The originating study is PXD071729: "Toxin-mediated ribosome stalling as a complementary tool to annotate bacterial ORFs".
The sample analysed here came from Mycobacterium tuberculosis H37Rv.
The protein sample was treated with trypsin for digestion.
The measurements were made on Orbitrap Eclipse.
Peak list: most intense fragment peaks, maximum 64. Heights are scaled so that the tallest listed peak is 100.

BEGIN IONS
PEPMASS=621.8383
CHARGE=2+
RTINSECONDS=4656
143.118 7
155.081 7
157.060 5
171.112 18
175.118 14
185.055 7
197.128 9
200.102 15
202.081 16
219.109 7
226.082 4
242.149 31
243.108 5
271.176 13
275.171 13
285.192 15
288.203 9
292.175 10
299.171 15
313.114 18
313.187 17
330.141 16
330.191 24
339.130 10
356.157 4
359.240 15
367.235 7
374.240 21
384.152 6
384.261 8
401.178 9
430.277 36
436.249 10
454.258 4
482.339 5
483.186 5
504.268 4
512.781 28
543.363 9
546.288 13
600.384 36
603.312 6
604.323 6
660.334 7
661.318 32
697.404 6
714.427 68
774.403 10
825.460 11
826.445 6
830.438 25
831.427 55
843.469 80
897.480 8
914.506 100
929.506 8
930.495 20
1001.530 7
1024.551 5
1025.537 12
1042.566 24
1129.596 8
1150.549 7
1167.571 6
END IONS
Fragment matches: a2 at 143.118; b2 at 171.112; internal GAA at 200.102; b3 at 242.149; y3 at 275.171; a4 at 285.192; internal GAAV at 299.171; b4 at 313.187; y4 at 374.240; y6 at 546.288; y7 at 661.318; y8 at 774.403; y9 at 831.427; y10 at 930.495; y11 at 1001.530; b12 at 1025.537; y13 at 1129.596
Top candidate: IGAAVGIN(deam)GDVGAK
ID confidence: 0.98
Other possibilities: none found
Elemental formula: C53H91N15O19; Calculated mass: 1241.6616 Da; Share of listed intensity explained: 30%; Cleavages seen: 11 of 13; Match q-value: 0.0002; Source protein: GMP reductase (guaB1, P9WKI3); Order not shown by the fragments: G9-D10, A13-K14